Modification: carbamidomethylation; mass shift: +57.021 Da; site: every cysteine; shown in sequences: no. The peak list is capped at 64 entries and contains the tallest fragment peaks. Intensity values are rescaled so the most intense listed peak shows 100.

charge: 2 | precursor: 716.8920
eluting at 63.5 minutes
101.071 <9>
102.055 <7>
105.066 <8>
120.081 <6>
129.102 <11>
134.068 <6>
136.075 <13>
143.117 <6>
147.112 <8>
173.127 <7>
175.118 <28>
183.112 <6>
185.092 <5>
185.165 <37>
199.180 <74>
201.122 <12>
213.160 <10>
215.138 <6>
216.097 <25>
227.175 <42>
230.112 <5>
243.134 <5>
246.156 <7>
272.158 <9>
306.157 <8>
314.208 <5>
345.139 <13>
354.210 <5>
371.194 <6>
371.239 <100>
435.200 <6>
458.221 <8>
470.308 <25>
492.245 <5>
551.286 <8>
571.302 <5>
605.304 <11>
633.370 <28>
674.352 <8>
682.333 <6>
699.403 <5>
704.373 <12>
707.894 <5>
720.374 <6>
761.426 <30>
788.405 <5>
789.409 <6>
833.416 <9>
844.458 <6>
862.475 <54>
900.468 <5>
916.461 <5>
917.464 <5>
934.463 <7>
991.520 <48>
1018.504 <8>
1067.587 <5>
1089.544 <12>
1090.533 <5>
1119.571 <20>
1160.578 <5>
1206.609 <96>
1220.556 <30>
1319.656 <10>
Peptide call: ILSQETQYVPVR
Match probability: 0.99
Modified residues: none; Formula: C64H105N17O20; Theoretical neutral mass: 1431.7722 Da; Mass error: -1.9 ppm; Explained intensity: 68%; Bonds covered: 9 of 11; Source protein: 3,4-dihydroxy-2-butanone kinase (AXG93_3415s1380, A0A176WEB1); Protein positions: 249-260; Protein's organism: Marchantia polymorpha; Observed mass: 1431.769 Da
Marked peaks: y3 (371.239), y10 (1206.609), a2 (199.180), y7 (862.475), y8 (991.520), b2 (227.175), y6 (761.426), y5 (633.370), y1 (175.118), internal SQ (216.097), y4 (470.308), y9 (1119.571), internal SQE (345.139), Y immonium (136.075), internal LS (201.122), Q immonium (101.071), y9-H2O^2 (551.286), internal LSQE (458.221), E immonium (102.055), internal LS-CO (173.127), internal LS-H2O (183.112), y7-H2O (844.458), internal TQ (230.112), b5 (571.302), b3 (314.208), internal TQYV (492.245), y3-NH3 (354.210)

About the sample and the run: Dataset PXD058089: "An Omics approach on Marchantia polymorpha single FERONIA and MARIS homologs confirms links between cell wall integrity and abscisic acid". Sample species: Marchantia polymorpha. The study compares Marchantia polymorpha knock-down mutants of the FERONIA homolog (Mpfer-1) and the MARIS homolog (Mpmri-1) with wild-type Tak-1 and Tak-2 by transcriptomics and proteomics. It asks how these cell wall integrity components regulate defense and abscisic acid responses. The digestion used trypsin. Precursors were fragmented using HCD; instrument: Q Exactive Plus.